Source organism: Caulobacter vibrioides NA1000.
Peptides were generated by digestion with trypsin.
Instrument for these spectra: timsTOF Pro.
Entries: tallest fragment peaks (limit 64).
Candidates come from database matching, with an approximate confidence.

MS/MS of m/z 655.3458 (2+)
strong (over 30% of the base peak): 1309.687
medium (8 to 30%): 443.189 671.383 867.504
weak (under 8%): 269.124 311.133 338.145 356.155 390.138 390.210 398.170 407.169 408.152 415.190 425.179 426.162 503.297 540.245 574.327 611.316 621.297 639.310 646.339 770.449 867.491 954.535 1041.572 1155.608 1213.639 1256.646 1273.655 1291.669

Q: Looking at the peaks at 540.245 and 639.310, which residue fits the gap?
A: With a residue mass of 99.068, valine (V) matches the gap of 99.065.

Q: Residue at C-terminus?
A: R, arginine.

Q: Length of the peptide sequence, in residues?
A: The peptide is 14 residues long.

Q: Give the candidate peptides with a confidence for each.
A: PGNSSPVPALSAGR
Probability correct: 99%

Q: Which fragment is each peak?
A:
390.210  y4
503.297  y5
574.327  y6
671.383  y7
770.449  y8
867.504  y9
954.535  y10
1041.572  y11
1155.608  y12
269.124  b3
356.155  b4
443.189  b5
540.245  b6
639.310  b7
338.145  b4-H2O
425.179  b5-H2O
426.162  b5-NH3
621.297  b7-H2O
611.316  a7
646.339  p-H2O²⁺
1309.687  p

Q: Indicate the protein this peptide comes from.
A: NADH-quinone oxidoreductase subunit B (nuoB, B8GWV5), residues 13 to 26.

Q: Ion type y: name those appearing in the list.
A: y4, y5, y6, y7, y8, y9, y10, y11 and y12.

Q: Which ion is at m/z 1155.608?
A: mz=1155.608; ion=y12; description=the last 12 residues (NSSPVPALSAGR), charge 1+